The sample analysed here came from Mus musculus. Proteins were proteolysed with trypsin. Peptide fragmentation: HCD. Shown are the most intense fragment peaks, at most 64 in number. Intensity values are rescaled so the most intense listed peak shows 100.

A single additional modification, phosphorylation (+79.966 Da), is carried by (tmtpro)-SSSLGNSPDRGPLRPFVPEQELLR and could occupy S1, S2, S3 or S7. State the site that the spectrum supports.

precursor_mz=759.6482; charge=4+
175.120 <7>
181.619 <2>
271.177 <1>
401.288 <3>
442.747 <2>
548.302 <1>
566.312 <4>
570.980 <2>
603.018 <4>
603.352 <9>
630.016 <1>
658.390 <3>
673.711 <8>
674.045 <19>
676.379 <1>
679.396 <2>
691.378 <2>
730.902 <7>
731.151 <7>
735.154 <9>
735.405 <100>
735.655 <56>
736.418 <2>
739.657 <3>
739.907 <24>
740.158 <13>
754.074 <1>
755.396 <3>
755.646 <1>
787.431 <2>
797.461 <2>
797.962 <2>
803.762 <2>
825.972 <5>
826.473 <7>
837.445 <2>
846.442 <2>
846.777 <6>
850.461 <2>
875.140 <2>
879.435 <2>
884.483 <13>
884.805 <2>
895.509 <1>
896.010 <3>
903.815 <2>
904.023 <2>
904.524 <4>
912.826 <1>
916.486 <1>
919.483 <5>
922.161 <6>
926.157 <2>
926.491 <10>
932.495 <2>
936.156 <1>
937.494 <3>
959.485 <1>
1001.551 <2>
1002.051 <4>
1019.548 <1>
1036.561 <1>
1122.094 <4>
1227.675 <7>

A fit to b(3) at 566.312, b(5) at 736.418 and b(6) at 850.461 is obtained with S7 and not with S3. The ion evidence from b(3) at 566.312, b(5) at 736.418 and b(6) at 850.461 matches a modified S7 and not a modification on S2. Checked against b(3) at 566.312, b(5) at 736.418 and b(6) at 850.461: S7 fits, no fit for S1. Position of the modification: S7. Written out: (tmtpro)-SSSLGNS(ph)PDRGPLRPFVPEQELLR.

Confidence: 99%
Fragment assignments:
ion	m/z
y(7)	884.483
y(15)³⁺ iso1	603.352
precursor-H3PO4⁴⁺	735.154
y(17)³⁺	673.711
y(1)	175.120
y(14)²⁺ iso1	826.473
y(10)	1227.675
b(7)-H3PO4	919.483
y(14)²⁺	825.972
y(15)³⁺	603.018
b(3)	566.312
y(17)-NH3²⁺ iso1	1002.051
y(15)²⁺ iso1	904.524
y(3)	401.288
y(5)	658.390
precursor-NH3⁴⁺	755.396
y(15)-NH3²⁺ iso1	896.010
b(6)	850.461
b(5)	736.418
y(15)²⁺	904.023
b(4)	679.396
y(17)-NH3²⁺	1001.551
y(13)²⁺ iso1	797.962
y(13)²⁺	797.461
y(7)²⁺	442.747
y(6)	787.431
y(15)-NH3²⁺	895.509
precursor-NH3⁴⁺ iso1	755.646
b(3)-H2O	548.302
y(2)-NH3	271.177